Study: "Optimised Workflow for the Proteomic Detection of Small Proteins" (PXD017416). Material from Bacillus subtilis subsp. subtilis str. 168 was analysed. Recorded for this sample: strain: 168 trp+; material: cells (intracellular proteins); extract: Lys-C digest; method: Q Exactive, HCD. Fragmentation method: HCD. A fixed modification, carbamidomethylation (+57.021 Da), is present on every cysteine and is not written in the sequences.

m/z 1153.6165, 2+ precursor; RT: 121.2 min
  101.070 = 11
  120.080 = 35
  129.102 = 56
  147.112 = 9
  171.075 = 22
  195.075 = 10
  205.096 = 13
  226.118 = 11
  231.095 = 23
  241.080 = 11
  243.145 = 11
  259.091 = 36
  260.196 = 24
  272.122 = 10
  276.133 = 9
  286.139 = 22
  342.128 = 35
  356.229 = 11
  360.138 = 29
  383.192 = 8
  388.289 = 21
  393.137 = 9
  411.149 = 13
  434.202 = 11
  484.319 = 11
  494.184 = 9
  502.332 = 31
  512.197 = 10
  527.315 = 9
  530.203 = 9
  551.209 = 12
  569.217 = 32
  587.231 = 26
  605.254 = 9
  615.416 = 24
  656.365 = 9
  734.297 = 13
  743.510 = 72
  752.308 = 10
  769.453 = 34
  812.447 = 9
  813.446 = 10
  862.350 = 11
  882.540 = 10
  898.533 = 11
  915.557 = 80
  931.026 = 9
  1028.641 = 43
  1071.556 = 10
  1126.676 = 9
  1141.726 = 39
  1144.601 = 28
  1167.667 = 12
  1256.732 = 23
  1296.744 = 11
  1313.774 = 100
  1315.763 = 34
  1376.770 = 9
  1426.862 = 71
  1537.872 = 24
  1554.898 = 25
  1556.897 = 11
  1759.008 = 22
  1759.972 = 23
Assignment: EETSTGFQLGDLIGDKLNKLK [99%]
Molecular formula: C101H168N26O35; Precursor mass error: +0.8 ppm; Bond coverage: 15 of 20; Source protein: Small ribosomal subunit protein bS1 homolog (ypfD, P38494); Position in protein: 362-382
Peak identities:
- 101.070: imm(Q)
- 120.080: imm(F)
- 129.102: y(1)-H2O
- 147.112: y(1)
- 205.096: int GF
- 231.095: a(2)
- 241.080: b(2)-H2O
- 243.145: int NK
- 259.091: b(2)
- 260.196: y(2)
- 276.133: int FQ
- 286.139: int LGD
- 342.128: b(3)-H2O
- 356.229: int KLN
- 360.138: b(3)
- 388.289: y(3)
- 434.202: int TGFQ
- 484.319: y(4)-H2O
- 502.332: y(4)
- 530.203: b(5)-H2O
- 587.231: b(6)-H2O
- 615.416: y(5)
- 734.297: b(7)-H2O
- 743.510: y(6)
- 752.308: b(7)
- 769.453: y(14)-NH3++
- 862.350: b(8)-H2O
- 898.533: y(8)-NH3
- 915.557: y(8)
- 1028.641: y(9)
- 1071.556: b(20)-H2O++
- 1141.726: y(10)
- 1144.601: parent-H2O++
- 1296.744: y(12)-NH3
- 1313.774: y(12)
- 1426.862: y(13)
- 1759.008: y(16)